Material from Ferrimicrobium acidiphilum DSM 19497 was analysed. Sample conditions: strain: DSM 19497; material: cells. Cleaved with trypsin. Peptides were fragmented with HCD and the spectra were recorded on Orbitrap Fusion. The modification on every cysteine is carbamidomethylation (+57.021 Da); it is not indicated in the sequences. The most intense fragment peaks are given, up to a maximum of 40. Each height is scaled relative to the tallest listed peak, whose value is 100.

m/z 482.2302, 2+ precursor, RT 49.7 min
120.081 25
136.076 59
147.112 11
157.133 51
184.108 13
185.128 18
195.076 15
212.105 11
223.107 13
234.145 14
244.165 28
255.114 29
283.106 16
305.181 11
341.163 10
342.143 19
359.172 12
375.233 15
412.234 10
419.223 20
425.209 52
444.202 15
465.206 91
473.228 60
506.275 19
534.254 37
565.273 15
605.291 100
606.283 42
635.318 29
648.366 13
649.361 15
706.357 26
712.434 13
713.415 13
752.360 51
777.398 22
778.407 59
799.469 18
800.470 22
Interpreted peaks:
| m/z | ion |
|---|---|
| 147.112 | y1 +K |
| 234.145 | y2 +S |
| 419.223 | y4 +AN |
| 534.254 | y5 +D |
| 605.291 | y6 +A |
| 752.360 | y7 +F |
| 425.209 | y8^2 +P |
| 212.105 | b2 +NP |
| 359.172 | b3 +F |
| 195.076 | b2-NH3 |
| 341.163 | b3-H2O |
| 342.143 | b3-NH3 |
| 184.108 | a2 |
| 473.228 | precursor-H2O^2 |
| 120.081 | immonium F |
Call: NPFADANSK, probability 99%
Mods: none | Formula: C41H62N12O15 | Explained intensity: 40% | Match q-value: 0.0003 | Protein match: Periplasmic oligopeptide-binding protein (oppA, A0A0D8FXN5) | Protein's organism: Ferrimicrobium acidiphilum | Stretches of unproven order: A6-N7